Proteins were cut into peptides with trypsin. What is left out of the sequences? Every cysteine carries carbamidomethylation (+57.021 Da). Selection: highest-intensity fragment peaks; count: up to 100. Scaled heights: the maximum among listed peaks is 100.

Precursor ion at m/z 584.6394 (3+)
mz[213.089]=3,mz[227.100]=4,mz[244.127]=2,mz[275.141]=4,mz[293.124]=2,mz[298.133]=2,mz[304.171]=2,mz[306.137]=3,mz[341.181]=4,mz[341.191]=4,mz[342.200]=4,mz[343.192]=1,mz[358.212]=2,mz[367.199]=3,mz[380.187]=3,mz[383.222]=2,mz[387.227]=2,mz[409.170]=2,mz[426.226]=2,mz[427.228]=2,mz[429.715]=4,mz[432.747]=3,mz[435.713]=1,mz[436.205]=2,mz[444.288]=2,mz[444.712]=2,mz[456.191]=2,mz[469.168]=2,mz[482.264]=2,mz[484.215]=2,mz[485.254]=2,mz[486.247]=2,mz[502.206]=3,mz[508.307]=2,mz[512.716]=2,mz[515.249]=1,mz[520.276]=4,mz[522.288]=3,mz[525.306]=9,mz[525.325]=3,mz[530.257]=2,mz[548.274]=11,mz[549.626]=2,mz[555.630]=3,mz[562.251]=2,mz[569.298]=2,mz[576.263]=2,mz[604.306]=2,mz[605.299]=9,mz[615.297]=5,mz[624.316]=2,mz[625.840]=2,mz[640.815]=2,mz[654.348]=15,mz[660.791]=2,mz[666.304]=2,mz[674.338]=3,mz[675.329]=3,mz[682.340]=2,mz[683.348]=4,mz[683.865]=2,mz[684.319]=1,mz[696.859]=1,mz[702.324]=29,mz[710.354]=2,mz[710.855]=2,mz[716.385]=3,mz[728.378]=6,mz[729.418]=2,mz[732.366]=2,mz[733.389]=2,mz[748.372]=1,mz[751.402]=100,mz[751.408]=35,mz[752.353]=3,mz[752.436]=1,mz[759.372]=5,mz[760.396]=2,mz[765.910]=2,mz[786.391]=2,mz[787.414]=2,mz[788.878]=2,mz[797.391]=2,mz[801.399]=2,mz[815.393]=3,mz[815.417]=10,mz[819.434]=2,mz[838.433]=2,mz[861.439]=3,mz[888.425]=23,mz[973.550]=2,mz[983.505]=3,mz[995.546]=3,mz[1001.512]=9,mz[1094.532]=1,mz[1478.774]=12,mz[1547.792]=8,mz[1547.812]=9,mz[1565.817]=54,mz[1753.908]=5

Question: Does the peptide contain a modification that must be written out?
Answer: None.

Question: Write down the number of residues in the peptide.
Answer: Number of residues: 16.

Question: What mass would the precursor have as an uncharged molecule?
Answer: The value is 1750.896 Da, the product of (m/z − 1.00728) and 3.

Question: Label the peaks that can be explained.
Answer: y3 +HGK at 341.191; y5 +AL at 525.306; y6 +E at 654.348; y7 +P at 751.408; y8++ +I at 432.747; y11++ +KEE at 625.840; y12++ +D at 683.348; y13 +L at 1478.774; y14 +S at 1565.817; y15+++ +V at 555.630; b4 at 387.227; b7 +DKE at 759.372; b8 +E at 888.425; b8++ at 444.712; b9 +I at 1001.512; y7-H2O at 733.389; y7-H2O++ at 367.199; y12-H2O++ at 674.338; y14-H2O at 1547.812; b8-H2O++ at 435.713; b8-NH3++ at 436.205; b9-H2O at 983.505; b11-H2O++ at 605.299; b12-H2O++ at 640.815

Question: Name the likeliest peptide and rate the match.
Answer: SVSLDKEEIPEALHGK (99%)